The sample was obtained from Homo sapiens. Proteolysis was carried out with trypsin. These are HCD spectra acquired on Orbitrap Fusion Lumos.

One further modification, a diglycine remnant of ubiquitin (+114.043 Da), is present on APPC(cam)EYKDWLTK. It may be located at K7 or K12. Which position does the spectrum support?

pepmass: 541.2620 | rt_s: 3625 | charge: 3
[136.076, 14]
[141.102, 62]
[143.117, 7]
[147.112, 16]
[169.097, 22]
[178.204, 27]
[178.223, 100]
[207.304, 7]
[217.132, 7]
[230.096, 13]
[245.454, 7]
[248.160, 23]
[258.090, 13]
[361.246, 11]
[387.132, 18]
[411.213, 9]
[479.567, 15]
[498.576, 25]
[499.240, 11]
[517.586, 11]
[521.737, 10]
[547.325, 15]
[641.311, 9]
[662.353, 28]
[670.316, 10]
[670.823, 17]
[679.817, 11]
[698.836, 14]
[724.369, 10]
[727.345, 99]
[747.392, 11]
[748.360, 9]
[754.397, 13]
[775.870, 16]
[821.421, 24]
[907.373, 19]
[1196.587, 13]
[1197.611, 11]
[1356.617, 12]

Position of the modification: K7. Written out: APPC(cam)EYK(gg)DWLTK. Judged by y1 at 147.112, y2 at 248.160 and y5 at 662.353, the fit is to K7 and not to K12.

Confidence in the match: very strong, 99%
Marked peaks: y1 (147.112) | y2 (248.160) | y3 (361.246) | y4 (547.325) | y5 (662.353) | y8 (1196.587) | y9 (1356.617) | y10++ (727.345) | y11++ (775.870) | b2 (169.097) | y9-NH3++ (670.316) | a2 (141.102) | internal PC(cam)-CO (230.096) | internal PC(cam) (258.090) | internal PC(cam)E (387.132) | immonium Y (136.076)